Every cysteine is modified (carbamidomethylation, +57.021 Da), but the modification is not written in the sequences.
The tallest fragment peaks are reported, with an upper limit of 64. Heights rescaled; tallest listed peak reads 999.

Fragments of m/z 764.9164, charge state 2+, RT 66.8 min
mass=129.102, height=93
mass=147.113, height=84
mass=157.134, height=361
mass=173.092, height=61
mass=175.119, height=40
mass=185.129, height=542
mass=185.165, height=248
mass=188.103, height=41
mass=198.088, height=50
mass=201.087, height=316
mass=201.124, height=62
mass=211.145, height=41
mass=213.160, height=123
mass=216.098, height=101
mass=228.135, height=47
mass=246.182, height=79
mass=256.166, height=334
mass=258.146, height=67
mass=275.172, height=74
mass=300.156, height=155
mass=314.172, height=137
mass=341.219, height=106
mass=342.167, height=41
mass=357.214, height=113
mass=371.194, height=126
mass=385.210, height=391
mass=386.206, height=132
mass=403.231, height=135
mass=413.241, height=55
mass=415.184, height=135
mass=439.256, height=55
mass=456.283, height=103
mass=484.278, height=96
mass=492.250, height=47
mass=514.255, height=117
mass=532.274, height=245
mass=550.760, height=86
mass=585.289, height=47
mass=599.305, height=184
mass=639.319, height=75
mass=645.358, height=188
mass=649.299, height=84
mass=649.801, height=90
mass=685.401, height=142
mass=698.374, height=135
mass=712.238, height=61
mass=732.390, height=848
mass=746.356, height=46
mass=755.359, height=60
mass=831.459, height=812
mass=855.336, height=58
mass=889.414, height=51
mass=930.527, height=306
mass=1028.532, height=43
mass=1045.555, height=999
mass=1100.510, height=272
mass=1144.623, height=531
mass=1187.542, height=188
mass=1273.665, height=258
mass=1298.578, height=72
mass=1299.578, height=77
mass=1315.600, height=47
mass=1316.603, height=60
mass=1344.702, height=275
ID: ALAEVDVVSLEQQK, probability 99%
Chemical formula: C66H113N17O24
Monoisotopic mass: 1527.8144 Da
Share of listed intensity explained: 76%
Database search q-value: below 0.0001
Precursor neutral mass: 1527.818 Da
Assignments: 129.10 [y1-H2O], 147.11 [y1], 157.13 [a2], 173.09 [internal AE-CO], 185.13 [b2], 201.09 [internal AE], 201.12 [internal SL], 256.17 [b3], 258.15 [y2-NH3], 275.17 [y2], 300.16 [internal AEV], 314.17 [internal LAE], 357.21 [a4], 371.19 [internal LEQ], 385.21 [b4], 386.21 [y3-NH3], 403.23 [y3], 413.24 [internal LAEV], 415.18 [internal AEVD], 456.28 [a5], 484.28 [b5], 532.27 [y4], 599.31 [b6], 645.36 [y5], 698.37 [b7], 732.39 [y6], 831.46 [y7], 930.53 [y8], 1028.53 [y9-NH3], 1045.56 [y9], 1144.62 [y10], 1273.67 [y11], 1344.70 [y12]

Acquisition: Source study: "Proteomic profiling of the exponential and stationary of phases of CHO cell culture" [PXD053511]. Source organism: Cricetulus griseus. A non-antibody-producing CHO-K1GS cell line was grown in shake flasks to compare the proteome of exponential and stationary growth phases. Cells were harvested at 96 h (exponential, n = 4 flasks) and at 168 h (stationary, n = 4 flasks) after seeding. Sample details: strain: CHO-K1GS (non-antibody producing); material: cell pellet; medium: CD FortiCHO with 4 mM L-glutamine; treatment: cycloheximide before harvest; dose: 100 µg/ml for 5 min; time: 96 h (exponential phase). Proteins were digested with trypsin. These are HCD spectra acquired on Orbitrap Eclipse.